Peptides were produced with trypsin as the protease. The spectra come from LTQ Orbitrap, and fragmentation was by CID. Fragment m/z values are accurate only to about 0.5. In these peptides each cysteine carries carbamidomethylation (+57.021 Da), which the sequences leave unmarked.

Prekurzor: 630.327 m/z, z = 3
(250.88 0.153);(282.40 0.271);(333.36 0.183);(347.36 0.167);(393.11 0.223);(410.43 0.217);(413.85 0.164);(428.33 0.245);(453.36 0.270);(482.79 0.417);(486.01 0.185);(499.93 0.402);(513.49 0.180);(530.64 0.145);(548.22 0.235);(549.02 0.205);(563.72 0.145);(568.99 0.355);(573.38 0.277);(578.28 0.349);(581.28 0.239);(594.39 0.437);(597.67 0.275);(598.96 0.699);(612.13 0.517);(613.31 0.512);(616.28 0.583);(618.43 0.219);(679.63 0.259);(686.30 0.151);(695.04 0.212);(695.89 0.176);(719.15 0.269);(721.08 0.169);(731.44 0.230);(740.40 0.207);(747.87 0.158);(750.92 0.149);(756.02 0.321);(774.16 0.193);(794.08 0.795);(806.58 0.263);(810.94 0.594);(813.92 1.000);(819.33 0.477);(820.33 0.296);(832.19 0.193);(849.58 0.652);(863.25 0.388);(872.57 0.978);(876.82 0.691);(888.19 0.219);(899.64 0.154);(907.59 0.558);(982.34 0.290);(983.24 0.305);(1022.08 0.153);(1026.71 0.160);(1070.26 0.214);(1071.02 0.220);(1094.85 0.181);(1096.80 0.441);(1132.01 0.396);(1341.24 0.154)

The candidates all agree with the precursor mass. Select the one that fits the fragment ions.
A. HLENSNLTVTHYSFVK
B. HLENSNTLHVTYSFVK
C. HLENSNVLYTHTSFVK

The peptide is HLENSNVLYTHTSFVK (C). b and y ions matched: 7 for A, 8 for B and 13 for C.

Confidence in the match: confident
Annotated peaks: b(2)+ 250.88, y(3)+ 393.11, y(7)++ 410.43, y(9)++ 548.22, y(5)+ or b(5)+ 581.28, y(10)++ 597.67, b(6)+ 695.04, b(7)+ 794.08, y(7)+ 819.33, y(7)+ isotope 820.33, y(15)++ 876.82, y(8)+ 982.34, b(9)+ 1070.26